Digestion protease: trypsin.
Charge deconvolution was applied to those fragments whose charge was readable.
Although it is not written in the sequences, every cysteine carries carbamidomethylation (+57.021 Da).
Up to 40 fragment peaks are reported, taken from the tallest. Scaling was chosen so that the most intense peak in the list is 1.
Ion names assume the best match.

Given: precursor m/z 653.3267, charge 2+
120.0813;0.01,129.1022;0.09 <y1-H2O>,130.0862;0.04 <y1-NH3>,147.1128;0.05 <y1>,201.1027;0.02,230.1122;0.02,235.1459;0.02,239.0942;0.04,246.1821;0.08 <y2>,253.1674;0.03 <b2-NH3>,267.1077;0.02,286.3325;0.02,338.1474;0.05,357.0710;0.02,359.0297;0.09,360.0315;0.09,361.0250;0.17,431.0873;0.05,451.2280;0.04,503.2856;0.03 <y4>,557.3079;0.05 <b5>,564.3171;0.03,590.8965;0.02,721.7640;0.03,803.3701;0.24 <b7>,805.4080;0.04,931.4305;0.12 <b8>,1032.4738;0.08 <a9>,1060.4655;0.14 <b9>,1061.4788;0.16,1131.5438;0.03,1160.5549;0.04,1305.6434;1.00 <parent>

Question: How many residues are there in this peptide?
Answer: Residues: 11.

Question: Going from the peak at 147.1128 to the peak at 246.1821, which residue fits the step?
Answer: Difference 99.0693, in line with valine (V) (residue mass 99.0684).

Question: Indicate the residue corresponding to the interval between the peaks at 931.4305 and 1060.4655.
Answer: A residue mass of 129.0426, that of glutamate (E), matches the observed gap of 129.0350.

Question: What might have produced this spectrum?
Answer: LRATDMDQEVK, high, 99%

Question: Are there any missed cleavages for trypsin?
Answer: Missed cleavages: 1; C-terminal to R2.

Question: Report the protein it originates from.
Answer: Cullin-associated NEDD8-dissociated protein 1 (LOC118274220, A0A2H1WDM1, Spodoptera frugiperda), residues 588 to 598 (not unique: other genes encoding it, 1).